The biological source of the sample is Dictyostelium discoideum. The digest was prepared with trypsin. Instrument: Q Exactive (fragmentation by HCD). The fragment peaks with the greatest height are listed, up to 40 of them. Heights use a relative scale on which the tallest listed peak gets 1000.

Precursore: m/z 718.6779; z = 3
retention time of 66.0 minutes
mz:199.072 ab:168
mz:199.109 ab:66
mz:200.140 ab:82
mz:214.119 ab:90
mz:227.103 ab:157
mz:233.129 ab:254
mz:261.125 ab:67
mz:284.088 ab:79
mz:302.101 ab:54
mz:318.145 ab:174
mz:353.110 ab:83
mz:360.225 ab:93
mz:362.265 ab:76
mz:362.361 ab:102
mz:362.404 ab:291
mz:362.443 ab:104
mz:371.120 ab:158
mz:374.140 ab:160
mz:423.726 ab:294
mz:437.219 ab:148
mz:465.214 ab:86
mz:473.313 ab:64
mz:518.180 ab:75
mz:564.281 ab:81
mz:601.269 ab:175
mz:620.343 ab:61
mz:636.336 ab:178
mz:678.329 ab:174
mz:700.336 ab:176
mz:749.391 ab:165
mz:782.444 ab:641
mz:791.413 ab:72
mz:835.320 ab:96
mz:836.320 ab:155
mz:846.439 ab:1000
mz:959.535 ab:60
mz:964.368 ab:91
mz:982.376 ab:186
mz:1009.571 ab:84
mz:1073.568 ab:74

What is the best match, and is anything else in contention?
EGDSEPYGFVNLPEM[Oxidation]INVK
Reliability: 99%

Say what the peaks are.
b3-18 284.088; b3 302.101; internal PYG 318.145; y3 360.225; b4-18 371.120; internal PEM[Oxidation] 374.140; y7^2 423.726; internal PYGF 465.214; y4 473.313; b5 518.180; internal PEM[Oxidation]IN 601.269; y5 620.343; internal PYGFVN 678.329; internal PEM[Oxidation]INV 700.336; y6 749.391; y7-64 782.444; b8 835.320; y7 846.439; y8 959.535; b9-18 964.368; b9 982.376; y9-64 1009.571; y9 1073.568